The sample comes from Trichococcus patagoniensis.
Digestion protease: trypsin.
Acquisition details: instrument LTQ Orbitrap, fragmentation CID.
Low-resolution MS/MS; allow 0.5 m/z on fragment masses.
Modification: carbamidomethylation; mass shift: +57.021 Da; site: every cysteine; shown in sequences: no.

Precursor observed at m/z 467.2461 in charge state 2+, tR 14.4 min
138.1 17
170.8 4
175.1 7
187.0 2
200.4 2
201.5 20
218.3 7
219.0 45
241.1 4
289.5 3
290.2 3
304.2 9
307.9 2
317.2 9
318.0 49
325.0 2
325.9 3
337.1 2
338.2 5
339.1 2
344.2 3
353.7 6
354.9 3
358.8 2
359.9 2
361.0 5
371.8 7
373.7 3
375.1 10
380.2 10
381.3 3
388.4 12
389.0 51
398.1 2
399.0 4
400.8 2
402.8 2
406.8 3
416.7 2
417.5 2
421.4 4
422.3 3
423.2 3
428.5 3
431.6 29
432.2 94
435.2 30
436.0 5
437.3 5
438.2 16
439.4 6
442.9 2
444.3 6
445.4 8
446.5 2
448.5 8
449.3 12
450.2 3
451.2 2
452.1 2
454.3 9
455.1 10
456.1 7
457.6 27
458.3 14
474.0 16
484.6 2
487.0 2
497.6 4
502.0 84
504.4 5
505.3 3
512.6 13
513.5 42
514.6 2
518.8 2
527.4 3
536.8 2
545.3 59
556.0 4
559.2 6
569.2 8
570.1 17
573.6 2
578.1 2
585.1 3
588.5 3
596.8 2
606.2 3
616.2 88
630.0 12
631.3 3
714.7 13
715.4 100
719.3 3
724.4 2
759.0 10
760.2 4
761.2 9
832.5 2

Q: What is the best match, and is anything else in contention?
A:
  AM[Oxidation]VAIGAER - 99%

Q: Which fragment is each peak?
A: 175.1 (y1+), 304.2 (y2+), 375.1 (y3+), 432.2 (y4+), 545.3 (y5+), 616.2 (y6+), 715.4 (y7+), 431.6 (y8++), 219.0 (b2+), 318.0 (b3+), 389.0 (b4+), 502.0 (b5+), 559.2 (b6+), 630.0 (b7+), 458.3 (p-H2O++)

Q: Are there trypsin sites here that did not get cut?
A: No.

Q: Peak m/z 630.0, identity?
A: m/z 630.0 is b7+: the first 7 residues (AMVAIGA), charge 1+.

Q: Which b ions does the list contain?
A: b2, b3, b4, b5, b6 and b7.

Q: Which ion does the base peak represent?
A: m/z 715.4 corresponds to y7+, i.e. the last 7 residues (VAIGAER), charge 1+.